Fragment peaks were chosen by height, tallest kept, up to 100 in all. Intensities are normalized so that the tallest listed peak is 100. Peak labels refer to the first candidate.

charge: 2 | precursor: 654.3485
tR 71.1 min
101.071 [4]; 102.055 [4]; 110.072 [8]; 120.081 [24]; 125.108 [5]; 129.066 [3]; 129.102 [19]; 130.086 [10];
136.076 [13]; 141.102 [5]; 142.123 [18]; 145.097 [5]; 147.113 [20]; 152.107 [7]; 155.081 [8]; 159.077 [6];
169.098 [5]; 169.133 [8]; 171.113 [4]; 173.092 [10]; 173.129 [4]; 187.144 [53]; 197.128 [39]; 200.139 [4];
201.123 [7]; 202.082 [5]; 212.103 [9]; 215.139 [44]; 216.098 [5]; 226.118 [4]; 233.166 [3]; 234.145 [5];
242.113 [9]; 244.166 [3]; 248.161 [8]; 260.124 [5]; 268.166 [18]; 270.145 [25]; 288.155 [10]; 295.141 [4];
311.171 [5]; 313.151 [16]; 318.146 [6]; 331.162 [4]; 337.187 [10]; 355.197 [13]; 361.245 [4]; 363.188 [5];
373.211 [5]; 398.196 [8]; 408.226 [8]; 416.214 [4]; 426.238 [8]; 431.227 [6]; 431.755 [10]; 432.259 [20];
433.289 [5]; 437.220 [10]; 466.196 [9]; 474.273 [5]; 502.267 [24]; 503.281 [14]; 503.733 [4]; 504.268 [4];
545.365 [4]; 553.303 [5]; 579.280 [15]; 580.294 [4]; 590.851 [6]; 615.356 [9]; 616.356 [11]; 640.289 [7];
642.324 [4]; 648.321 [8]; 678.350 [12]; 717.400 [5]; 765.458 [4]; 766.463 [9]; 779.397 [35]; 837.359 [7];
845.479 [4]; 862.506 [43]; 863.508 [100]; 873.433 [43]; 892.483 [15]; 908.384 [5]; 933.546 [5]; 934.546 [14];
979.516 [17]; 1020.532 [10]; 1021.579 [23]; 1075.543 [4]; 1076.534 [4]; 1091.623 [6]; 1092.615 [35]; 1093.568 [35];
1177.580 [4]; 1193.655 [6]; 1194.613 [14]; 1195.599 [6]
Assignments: y1+ +K 147.113, y3+ +SE 363.188, y4+ +C 466.196, y5+ +L 579.280, y6+ +V 678.350, y7+ +T 779.397, y8+ +L 892.483, y9+ +S 979.516, y11+ +TN 1194.613, b2+ +IT 215.139, b4+ +NS 416.214, y1-H2O+ 129.102, y1-NH3+ 130.086, y6-NH3++ 331.162, y10-H2O+ 1075.543, y10-NH3+ 1076.534, y11-NH3+ 1177.580, b2-H2O+ 197.128, b3-H2O+ 311.171, a2+ 187.144, immonium E 102.055
Ranked matches:
1. ITNSLTVLCSEK | almost certain
Chemical formula: C55H98N14O20S; Calculated monoisotopic mass: 1306.6803 Da; Bond coverage: 10 of 11; Order not fixed by the main ion series: S10-E11

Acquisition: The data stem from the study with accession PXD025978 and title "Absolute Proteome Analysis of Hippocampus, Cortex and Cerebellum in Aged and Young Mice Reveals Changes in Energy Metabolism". The biological material was derived from Mus musculus. Protein cleavage by trypsin. Tandem mass spectra were obtained on Q Exactive HF by means of HCD fragmentation.